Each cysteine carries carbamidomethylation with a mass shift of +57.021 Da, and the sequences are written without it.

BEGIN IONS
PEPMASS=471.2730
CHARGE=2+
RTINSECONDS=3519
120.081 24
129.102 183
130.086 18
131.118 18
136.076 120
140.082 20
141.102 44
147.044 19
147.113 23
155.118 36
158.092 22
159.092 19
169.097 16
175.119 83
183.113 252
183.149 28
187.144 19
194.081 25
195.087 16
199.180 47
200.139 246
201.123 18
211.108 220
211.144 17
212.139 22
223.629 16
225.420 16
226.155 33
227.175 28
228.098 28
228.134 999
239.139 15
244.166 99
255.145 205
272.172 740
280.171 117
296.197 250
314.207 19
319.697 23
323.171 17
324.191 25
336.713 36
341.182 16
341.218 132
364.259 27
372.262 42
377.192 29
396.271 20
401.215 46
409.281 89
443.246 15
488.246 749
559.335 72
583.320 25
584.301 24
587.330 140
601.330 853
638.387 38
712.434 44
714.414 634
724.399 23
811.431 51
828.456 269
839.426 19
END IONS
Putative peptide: LNILSEPR (prob. 0.99)
Modified residues: none
Monoisotopic mass: 940.5342 Da
Precursor mass error: -2.9 ppm
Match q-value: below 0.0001
Residues the ladder does not order: none
Annotation:
- y1-17, 158.092
- y1, 175.119
- int. LS-18, 183.113
- int. IL-28, 199.180
- a2, 200.139
- int. LS, 201.123
- b2-17, 211.108
- int. IL, 227.175
- b2, 228.134
- y2-17, 255.145
- y2, 272.172
- int. ILS-18, 296.197
- int. ILS, 314.207
- b3-17, 324.191
- b3, 341.218
- y3, 401.215
- int. ILSE, 443.246
- y4, 488.246
- y5-18, 583.320
- y5-17, 584.301
- y5, 601.330
- y6, 714.414
- y7-17, 811.431
- y7, 828.456

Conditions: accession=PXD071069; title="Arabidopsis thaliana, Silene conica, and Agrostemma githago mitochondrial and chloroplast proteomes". Sample details: organism: Arabidopsis thaliana; strain: Col-0; material: purified chloroplasts from rosette leaves; time: about 9 weeks after sowing; medium: potting mix, short day (10 h light); extract: PreOmics iST lysis, S-trap tryptic digest. The peptides come from proteins digested with trypsin. Mass spectrometer: Q Exactive HF. Fragmentation method: HCD.